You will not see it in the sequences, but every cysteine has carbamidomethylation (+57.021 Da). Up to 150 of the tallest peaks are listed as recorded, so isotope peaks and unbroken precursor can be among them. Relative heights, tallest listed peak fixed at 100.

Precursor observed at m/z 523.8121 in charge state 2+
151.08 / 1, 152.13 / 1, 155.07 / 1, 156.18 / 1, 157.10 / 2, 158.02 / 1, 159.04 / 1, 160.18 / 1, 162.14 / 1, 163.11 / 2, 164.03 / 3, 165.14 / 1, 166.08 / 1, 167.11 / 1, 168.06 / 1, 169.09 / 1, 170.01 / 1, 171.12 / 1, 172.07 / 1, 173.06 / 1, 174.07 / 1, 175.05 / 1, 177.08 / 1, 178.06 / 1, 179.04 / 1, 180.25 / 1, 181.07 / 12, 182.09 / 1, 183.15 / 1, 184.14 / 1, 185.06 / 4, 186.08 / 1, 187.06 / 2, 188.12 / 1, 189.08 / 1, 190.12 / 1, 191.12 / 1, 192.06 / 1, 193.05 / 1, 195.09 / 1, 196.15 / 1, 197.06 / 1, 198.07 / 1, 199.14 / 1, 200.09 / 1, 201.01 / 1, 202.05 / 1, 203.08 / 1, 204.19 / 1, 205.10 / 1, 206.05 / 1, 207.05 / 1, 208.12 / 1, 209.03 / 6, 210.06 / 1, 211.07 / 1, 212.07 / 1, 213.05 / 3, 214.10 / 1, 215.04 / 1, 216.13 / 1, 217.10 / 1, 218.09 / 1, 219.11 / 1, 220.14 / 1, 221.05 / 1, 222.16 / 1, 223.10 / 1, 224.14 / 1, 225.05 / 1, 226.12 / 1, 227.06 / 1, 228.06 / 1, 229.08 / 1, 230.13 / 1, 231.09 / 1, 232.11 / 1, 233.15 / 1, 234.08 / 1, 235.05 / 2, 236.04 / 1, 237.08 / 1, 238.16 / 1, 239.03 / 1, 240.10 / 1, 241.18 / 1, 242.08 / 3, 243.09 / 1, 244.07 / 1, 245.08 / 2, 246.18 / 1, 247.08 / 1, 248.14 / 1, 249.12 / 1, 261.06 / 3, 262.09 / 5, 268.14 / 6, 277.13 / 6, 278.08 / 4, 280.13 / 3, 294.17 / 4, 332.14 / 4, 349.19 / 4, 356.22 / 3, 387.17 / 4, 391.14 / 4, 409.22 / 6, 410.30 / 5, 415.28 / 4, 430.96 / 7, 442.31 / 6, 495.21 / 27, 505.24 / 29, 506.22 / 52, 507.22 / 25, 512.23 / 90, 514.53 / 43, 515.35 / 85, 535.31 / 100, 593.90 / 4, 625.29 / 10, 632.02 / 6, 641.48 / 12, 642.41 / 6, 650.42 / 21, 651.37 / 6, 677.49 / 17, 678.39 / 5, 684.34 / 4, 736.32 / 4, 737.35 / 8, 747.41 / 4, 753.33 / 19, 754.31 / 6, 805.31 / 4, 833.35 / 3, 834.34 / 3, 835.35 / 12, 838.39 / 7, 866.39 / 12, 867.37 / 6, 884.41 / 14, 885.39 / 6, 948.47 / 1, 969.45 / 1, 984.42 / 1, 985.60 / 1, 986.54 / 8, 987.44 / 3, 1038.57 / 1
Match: R[+6.0201]FSDIQIR[+6.0201]
Confidence in the match: confident, 99%
Modified residues: a heavy SILAC label on R1 and a heavy SILAC label on R8 | Molecular formula: C33[13C]12H75N15O13 | Calculated monoisotopic mass: 1045.6071 Da | Error: +2.4 ppm | Share of listed intensity explained: 49% | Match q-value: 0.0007 | Measured neutral mass: 1045.610 Da
Fragment matches:
- 181.07: y1
- 294.17: y2
- 535.31: y4
- 268.14: y4++
- 650.42: y5
- 737.35: y6
- 884.41: y7
- 512.23: b4
- 625.29: b5
- 753.33: b6
- 866.39: b7
- 164.03: y1-NH3
- 277.13: y2-NH3
- 495.21: b4-NH3
- 736.32: b6-NH3
- 838.39: a7
- 514.53: precursor-H2O++
- 651.37: y5 isotope
- 754.31: b6 isotope
- 885.39: y7 isotope

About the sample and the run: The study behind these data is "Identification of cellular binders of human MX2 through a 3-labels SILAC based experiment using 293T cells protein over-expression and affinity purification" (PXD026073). The biological material was derived from Homo sapiens. Digest: trypsin. Analysis was carried out on LTQ Orbitrap Velos. Low-resolution MS/MS; allow 0.5 m/z on fragment masses.